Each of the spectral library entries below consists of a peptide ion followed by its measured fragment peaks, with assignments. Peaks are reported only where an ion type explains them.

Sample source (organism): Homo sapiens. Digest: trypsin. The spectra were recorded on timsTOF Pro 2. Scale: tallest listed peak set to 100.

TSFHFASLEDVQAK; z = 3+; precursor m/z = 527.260
```
346.203 [16] [y3]
372.167 [15] [int(SFH)]
445.219 [16] [a4]
473.209 [38] [b4]
560.308 [41] [y5]
620.285 [26] [b5]
622.816 [26] [y11^2]
663.320 [24] [a6]
671.330 [38] [y6-H2O]
689.343 [81] [y6]
691.315 [36] [b6]
750.354 [14] [a7]
760.340 [48] [b7-H2O]
778.351 [100] [b7]
802.415 [19] [y7]
873.422 [27] [b8-H2O]
1135.518 [10] [b10]
1226.604 [14] [y11-H2O]
```
Estimated confidence: 0.99

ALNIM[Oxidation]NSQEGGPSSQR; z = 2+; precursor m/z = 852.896
```
542.258 [4] [b5-NH3]
574.290 [6] [y5]
688.332 [15] [y7]
695.319 [3] [y13-NH3^2]
703.820 [7] [y13^2]
760.842 [12] [y14^2]
817.381 [4] [y8]
820.899 [9] [p-CH4SO^2]
843.881 [12] [p-H2O^2]
945.436 [5] [y9]
1017.462 [4] [b9]
1131.499 [3] [b11]
1146.513 [10] [y11]
1293.549 [12] [y12]
1402.606 [3] [b14]
1406.622 [5] [y13]
1704.791 [100] [p]
```
Estimated confidence: 0.99

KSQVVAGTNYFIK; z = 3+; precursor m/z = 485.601
```
326.180 [13] [b3-H2O]
344.188 [15] [b3]
407.258 [27] [y3]
415.261 [25] [a4]
425.180 [15] [int(NYF)]
425.249 [10] [b4-H2O]
426.232 [27] [b4-NH3]
443.259 [93] [b4]
524.317 [13] [b5-H2O]
542.326 [54] [b5]
570.325 [19] [y4]
613.361 [15] [b6]
670.380 [23] [b7]
684.372 [61] [y5]
785.422 [34] [y6]
824.414 [26] [y7-H2O]
842.437 [93] [y7]
895.459 [7] [y8-H2O]
896.457 [36] [y8-NH3]
913.473 [100] [y8]
```
Estimated confidence: 0.99